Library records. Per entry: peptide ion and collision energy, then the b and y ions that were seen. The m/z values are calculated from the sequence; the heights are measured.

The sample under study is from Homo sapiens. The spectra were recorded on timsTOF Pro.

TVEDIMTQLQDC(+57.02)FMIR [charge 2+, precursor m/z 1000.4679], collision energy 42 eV
918.424 (1.00) [b8]
1082.512 (0.79) [y8]
1442.659 (0.73) [y11]
419.243 (0.67) [y3]
558.277 (0.67) [b5]
566.312 (0.63) [y4]
445.193 (0.57) [b4]
1210.571 (0.57) [y9]
969.428 (0.56) [y7]
689.317 (0.50) [b6]
841.370 (0.45) [y6]
726.343 (0.39) [y5]
1311.618 (0.33) [y10]
790.365 (0.08) [b7]

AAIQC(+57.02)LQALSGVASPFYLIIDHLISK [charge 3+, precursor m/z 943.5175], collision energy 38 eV
1022.578 (1.00) [y19++]
858.490 (0.89) [y15++]
1086.607 (0.85) [y20++]
773.437 (0.65) [y13++]
930.517 (0.64) [y17++]
712.399 (0.58) [y6]
938.567 (0.55) [y8]
987.059 (0.52) [y18++]
825.483 (0.51) [y7]
256.166 (0.48) [b3]
785.397 (0.47) [b7]
856.435 (0.46) [b8]
808.956 (0.44) [y14++]
1056.551 (0.43) [b10]
729.921 (0.43) [y12++]
384.224 (0.42) [b4]
657.339 (0.39) [b6]
1223.164 (0.38) [y22++]
887.001 (0.36) [y16++]
1143.149 (0.28) [y21++]

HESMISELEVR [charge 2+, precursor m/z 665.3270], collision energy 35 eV
1063.545 (1.00) [y9]
516.314 (0.72) [y4]
845.473 (0.63) [y7]
1192.588 (0.50) [y10]
732.389 (0.48) [y6]
814.340 (0.36) [b7]
685.297 (0.29) [b6]
354.141 (0.28) [b3]
976.513 (0.28) [y8]
485.181 (0.27) [b4]
274.187 (0.25) [y2]
927.424 (0.24) [b8]
267.109 (0.18) [b2]
1155.535 (0.16) [b10]
1056.467 (0.15) [b9]
645.357 (0.13) [y5]
598.265 (0.12) [b5]
403.230 (0.11) [y3]

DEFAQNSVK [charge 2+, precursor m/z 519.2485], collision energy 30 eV
793.420 (1.00) [y7]
392.145 (0.61) [b3]
646.352 (0.56) [y6]
333.213 (0.51) [y3]
447.256 (0.31) [y4]
245.077 (0.19) [b2]
575.315 (0.11) [y5]

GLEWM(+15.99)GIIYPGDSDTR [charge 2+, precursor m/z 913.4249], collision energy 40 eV
916.460 (1.00) [b8]
276.167 (0.93) [y2]
747.327 (0.85) [y7]
300.155 (0.83) [b3]
650.274 (0.74) [y6]
593.253 (0.71) [y5]
910.390 (0.55) [y8]
1136.558 (0.47) [y10]
690.292 (0.44) [b6]
1023.474 (0.41) [y9]
803.376 (0.36) [b7]
1079.523 (0.20) [b9]

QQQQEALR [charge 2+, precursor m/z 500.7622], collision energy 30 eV
744.400 (1.00) [y6]
359.240 (0.90) [y3]
488.283 (0.87) [y4]
616.341 (0.81) [y5]
872.458 (0.39) [y7]

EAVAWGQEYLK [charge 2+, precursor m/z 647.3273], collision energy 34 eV
737.383 (1.00) [y6]
680.361 (0.94) [y5]
994.499 (0.85) [y8]
300.155 (0.71) [b3]
1164.605 (0.71) [y10]
923.462 (0.59) [y7]
614.293 (0.57) [b6]
1093.568 (0.41) [y9]

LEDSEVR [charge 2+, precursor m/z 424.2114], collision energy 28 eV
605.289 (1.00) [y5]
734.332 (0.59) [y6]
403.230 (0.52) [y3]
274.187 (0.32) [y2]
490.262 (0.21) [y4]

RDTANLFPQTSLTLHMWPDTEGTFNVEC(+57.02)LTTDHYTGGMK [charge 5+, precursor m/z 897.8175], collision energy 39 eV
671.347 (1.00) [b6]
915.468 (0.55) [b8]
987.440 (0.54) [y17++]
336.177 (0.50) [b6++]
1110.488 (0.45) [y10]
558.263 (0.45) [b5]
818.416 (0.42) [b7]
1223.573 (0.40) [y11]
1383.603 (0.37) [y12]
1009.441 (0.33) [y9]
1113.044 (0.32) [b19++]
612.290 (0.31) [y11++]
1512.646 (0.25) [y13]
1307.124 (0.16) [b23++]